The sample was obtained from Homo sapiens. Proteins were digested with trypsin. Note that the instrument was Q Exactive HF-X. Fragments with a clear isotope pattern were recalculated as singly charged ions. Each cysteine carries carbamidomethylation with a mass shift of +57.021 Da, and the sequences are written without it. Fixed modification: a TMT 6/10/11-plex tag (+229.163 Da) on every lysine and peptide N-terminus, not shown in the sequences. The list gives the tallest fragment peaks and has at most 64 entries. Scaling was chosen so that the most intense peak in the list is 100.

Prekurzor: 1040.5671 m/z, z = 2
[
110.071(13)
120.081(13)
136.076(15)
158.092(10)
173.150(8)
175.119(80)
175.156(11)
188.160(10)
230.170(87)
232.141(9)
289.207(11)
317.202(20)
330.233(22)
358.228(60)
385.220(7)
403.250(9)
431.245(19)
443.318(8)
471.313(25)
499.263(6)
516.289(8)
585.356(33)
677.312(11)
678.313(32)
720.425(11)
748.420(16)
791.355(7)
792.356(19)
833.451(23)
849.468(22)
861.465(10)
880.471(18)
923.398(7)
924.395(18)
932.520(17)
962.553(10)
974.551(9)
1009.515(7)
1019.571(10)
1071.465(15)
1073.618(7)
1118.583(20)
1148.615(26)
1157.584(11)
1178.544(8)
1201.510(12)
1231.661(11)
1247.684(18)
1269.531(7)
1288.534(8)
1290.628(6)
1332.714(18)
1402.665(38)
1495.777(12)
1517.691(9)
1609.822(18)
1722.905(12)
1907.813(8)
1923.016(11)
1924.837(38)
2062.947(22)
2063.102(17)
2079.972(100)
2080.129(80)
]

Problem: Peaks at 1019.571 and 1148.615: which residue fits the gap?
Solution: A gap of 129.044 fits glutamate (E), residue mass 129.043.

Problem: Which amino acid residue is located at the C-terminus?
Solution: It is arginine (R).

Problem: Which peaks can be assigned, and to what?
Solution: y1 +R at 175.119, y7 at 833.451, y8 +V at 932.520, y10 +GE at 1118.583, y11 +I at 1231.661, y12 +T at 1332.714, y13 +Y at 1495.777, y14 +N at 1609.822, y15 +L at 1722.905, b1 +Q at 358.228, b2 +L at 471.313, b3 +N at 585.356, b4 +Y at 748.420, b5 +T at 849.468, b6 +I at 962.553, b7 +G at 1019.571, b8 +E at 1148.615, b9 +V at 1247.684, y1-NH3 at 158.092, a1 at 330.233, a2 at 443.318, a4 at 720.425, prec at 2080.129, imm(F) at 120.081, imm(Y) at 136.076, whole tag at 230.170

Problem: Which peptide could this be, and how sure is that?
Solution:
  QLNYTIGEVPISFVDR 0.99

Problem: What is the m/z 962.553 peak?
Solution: m/z 962.553 is due to b6, that is, the first 6 residues (QLNYTI), charge 1+.

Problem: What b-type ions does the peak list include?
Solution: b1, b2, b3, b4, b5, b6, b7, b8 and b9.

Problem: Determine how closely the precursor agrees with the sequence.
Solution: By calculation the m/z is 1040.5674, which means an error of -0.3 ppm.

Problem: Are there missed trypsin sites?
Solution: It has none.